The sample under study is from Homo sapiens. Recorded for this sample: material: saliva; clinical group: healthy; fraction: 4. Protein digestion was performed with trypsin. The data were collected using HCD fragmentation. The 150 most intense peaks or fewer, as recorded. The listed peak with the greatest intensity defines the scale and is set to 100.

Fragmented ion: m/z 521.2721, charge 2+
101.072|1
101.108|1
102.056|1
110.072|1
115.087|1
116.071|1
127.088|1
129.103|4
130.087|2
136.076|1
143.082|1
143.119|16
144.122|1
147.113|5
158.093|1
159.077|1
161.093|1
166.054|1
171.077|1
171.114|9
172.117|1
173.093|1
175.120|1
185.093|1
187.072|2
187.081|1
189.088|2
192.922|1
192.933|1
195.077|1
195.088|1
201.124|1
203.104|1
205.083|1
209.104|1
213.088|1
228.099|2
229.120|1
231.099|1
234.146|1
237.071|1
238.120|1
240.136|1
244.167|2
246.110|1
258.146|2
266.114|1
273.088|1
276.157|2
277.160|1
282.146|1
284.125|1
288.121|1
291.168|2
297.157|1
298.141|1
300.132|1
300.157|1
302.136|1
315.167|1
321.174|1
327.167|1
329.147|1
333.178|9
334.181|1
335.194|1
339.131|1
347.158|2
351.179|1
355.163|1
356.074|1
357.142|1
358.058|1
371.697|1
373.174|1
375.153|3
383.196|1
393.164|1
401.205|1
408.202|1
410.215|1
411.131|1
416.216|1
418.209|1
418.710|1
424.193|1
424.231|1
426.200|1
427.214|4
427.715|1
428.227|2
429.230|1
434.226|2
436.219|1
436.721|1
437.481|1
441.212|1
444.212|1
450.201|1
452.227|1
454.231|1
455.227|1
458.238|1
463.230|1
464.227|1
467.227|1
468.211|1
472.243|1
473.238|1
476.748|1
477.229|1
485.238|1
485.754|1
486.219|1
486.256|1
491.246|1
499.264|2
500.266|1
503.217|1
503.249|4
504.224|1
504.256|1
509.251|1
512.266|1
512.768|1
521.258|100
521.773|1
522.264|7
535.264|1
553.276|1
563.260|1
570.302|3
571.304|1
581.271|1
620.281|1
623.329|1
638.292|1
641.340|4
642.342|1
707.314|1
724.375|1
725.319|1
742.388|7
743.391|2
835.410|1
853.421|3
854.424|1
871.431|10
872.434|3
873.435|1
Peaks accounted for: 147.113 = y_1 +K; 234.146 = y_2 +S; 291.168 = y_3 +G; 428.227 = y_4 +H; 499.264 = y_5 +A; 570.302 = y_6 +A; 641.340 = y_7 +A; 321.174 = y_7^2+; 742.388 = y_8 +T; 371.697 = y_8^2+; 871.431 = y_9 +E; 436.219 = y_9^2+; 485.754 = y_10^2+ +V; 171.114 = b_2 +AV; 300.157 = b_3 +E; 401.205 = b_4 +T; 472.243 = b_5 +A; 129.103 = y_1-H2O; 130.087 = y_1-NH3; 410.215 = y_4-H2O; 553.276 = y_6-NH3; 623.329 = y_7-H2O; 724.375 = y_8-H2O; 853.421 = y_9-H2O; 427.214 = y_9-H2O^2+; 476.748 = y_10-H2O^2+; 282.146 = b_3-H2O; 383.196 = b_4-H2O; 454.231 = b_5-H2O; 143.119 = a_2; 512.266 = precursor-H2O^2+; 115.087 = internal AA-CO; 143.082 = internal AA; 173.093 = internal TA; 195.088 = internal HG; 201.124 = internal VE-CO; 203.104 = internal ET-CO; 209.104 = internal AH; 213.088 = internal ET-H2O; 229.120 = internal VE; 231.099 = internal ET; 284.125 = internal ETA-H2O; 302.136 = internal ETA; 315.167 = internal TAAA; 351.179 = internal AAAH; 373.174 = internal ETAA; 101.108 = imm K; 102.056 = imm E; 110.072 = imm H; 144.122 = a_2 iso1; 172.117 = b_2 iso1; 427.715 = y_9-H2O^2+ iso1; 429.230 = y_4 iso1; 436.721 = y_9^2+ iso1; 486.256 = y_10^2+ iso1; 500.266 = y_5 iso1; 512.768 = precursor-H2O^2+ iso1; 571.304 = y_6 iso1; 642.342 = y_7 iso1; 743.391 = y_8 iso1; 854.424 = y_9-H2O iso1; 872.434 = y_9 iso1; 873.435 = y_9 iso2
Putative peptide: AVETAAAHGSK
Confidence in the match: almost certain
Modifications: none
Precursor error: +4.4 ppm
Bond coverage: 10 of 10
Taxon: Homo sapiens